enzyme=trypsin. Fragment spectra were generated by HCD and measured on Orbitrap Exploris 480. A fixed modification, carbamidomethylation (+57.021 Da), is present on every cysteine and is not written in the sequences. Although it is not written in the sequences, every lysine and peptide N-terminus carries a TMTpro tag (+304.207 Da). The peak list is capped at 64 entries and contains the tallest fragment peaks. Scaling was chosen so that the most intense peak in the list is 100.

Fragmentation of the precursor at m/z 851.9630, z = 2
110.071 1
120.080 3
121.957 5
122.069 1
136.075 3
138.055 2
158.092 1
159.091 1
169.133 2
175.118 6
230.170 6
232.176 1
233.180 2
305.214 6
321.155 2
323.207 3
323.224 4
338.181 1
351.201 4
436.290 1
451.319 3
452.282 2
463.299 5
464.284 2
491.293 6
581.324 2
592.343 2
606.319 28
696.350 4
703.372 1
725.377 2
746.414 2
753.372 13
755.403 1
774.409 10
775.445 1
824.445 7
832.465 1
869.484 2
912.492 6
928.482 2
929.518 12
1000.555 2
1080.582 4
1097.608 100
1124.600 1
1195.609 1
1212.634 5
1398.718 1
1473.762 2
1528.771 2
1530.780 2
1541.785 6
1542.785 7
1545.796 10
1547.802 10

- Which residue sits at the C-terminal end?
  Residue: arginine (R).

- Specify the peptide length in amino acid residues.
  12 residues in total.

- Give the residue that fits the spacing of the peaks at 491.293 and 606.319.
  Difference 115.026, in line with aspartate (D) (residue mass 115.027).

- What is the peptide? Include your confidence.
  WDPAPGPVLQYR - 0.99

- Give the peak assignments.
  y1 +R = 175.118, y2 +Y = 338.181, y6 = 775.445, y7 +G = 832.465, y8 +P = 929.518, y9 +A = 1000.555, y10 +P = 1097.608, y11 +D = 1212.634, b1 +W = 491.293, b2 +D = 606.319, b3 +P = 703.372, b4 +A = 774.409, b6 +PG = 928.482, b8 +PV = 1124.600, y1-NH3 = 158.092, y2-NH3 = 321.155, y8-NH3 = 912.492, y10-NH3 = 1080.582, y11-NH3 = 1195.609, a1 = 463.299, a4 = 746.414, internal PGPV = 351.201, internal PGPVL = 464.284, internal PGPVLQ = 592.343, immonium Y = 136.075, immonium W = 159.091, whole tag = 305.214

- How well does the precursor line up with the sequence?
  Using the theoretical m/z of 851.9654, one obtains an error of -2.9 ppm.

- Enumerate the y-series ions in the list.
  y1, y2, y6, y7, y8, y9, y10 and y11.